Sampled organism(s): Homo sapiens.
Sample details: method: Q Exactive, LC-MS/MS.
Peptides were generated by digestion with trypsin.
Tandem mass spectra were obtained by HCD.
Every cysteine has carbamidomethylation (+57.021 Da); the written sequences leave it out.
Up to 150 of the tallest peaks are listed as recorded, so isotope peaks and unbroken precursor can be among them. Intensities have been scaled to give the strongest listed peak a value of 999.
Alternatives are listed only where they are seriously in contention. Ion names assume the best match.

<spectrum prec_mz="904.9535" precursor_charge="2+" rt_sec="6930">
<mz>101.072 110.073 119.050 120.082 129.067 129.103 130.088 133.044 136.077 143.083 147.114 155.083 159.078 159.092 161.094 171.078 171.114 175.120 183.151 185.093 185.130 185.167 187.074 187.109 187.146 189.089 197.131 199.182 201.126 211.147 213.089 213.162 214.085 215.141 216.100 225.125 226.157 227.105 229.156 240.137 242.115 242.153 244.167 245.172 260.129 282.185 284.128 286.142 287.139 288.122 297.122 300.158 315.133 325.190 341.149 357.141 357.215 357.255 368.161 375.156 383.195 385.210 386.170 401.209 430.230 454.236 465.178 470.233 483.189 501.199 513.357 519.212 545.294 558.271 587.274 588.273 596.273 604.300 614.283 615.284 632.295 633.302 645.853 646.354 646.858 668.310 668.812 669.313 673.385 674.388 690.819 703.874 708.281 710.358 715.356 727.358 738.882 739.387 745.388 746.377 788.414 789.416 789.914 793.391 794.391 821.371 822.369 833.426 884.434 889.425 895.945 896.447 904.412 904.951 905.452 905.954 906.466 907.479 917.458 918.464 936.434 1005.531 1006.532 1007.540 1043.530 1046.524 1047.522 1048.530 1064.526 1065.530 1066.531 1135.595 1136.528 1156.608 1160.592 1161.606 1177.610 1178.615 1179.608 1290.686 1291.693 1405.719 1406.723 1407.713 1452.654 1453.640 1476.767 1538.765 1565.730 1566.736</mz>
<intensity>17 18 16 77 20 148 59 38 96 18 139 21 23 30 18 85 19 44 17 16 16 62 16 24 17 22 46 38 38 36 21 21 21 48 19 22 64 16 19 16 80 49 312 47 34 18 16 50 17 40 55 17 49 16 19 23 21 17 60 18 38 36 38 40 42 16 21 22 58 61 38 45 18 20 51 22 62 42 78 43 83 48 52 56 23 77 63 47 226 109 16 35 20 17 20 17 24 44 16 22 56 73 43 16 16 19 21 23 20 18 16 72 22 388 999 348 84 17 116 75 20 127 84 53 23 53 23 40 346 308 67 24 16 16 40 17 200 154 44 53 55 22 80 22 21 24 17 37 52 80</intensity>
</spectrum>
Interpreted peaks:
imm(F) 120.082
y1-18 129.103
y1-17 130.088
imm(C(cam)) 133.044
y1 147.114
internal-AN(deam)-28 159.078
internal-ST-28 161.094
internal-ST-18 171.078
internal-IP-28 183.151
internal-AN(deam) 187.074
internal-ST 189.089
internal-IP 211.147
b3-18 214.085
y2-18 226.157
y2 244.167
y2 isotope 245.172
internal-TAN(deam) 288.122
internal-AN(deam)L 300.158
b4-18 315.133
y3 357.255
internal-STAN(deam) 375.156
b5-18 386.170
b6-18 501.199
y4 513.357
b6 519.212
a7 604.300
b7-18 614.283
b7-18 isotope 615.284
b7 632.295
b7 isotope 633.302
y10^2+ 645.853
y10^2+ isotope 646.354
y10^2+ 2nd isotope 646.858
y5 673.385
y5 isotope 674.388
y12^2+ 738.882
y6 788.414
y13^2+ 789.416
y13^2+ isotope 789.914
precursor-18^2+ 895.945
precursor-17^2+ 896.447
precursor^2+ 904.951
y7 917.458
y7 isotope 918.464
y8-18 1046.524
y8-18 isotope 1047.522
y8 1064.526
y8 isotope 1065.530
y8 2nd isotope 1066.531
b11 1136.528
y9-17 1160.592
y9 1177.610
y9 isotope 1178.615
y9 2nd isotope 1179.608
y10 1290.686
y10 isotope 1291.693
y11 1405.719
b13 1452.654
y12 1476.767
b14 1565.730
b14 isotope 1566.736
Top hit: GSSTAN(deam)LIFEDCRIPK
Probability: 99%
PTMs: deamidation on N6
Formula: C77H125N21O27S
Monoisotopic mass: 1807.8774 Da
Error: +8.3 ppm
Share of listed intensity explained: 52%
Bonds covered: 13 of 15
Protein's organism: Homo sapiens
Neutral mass: 1807.892 Da
Residues whose order the peaks leave open: G1-S3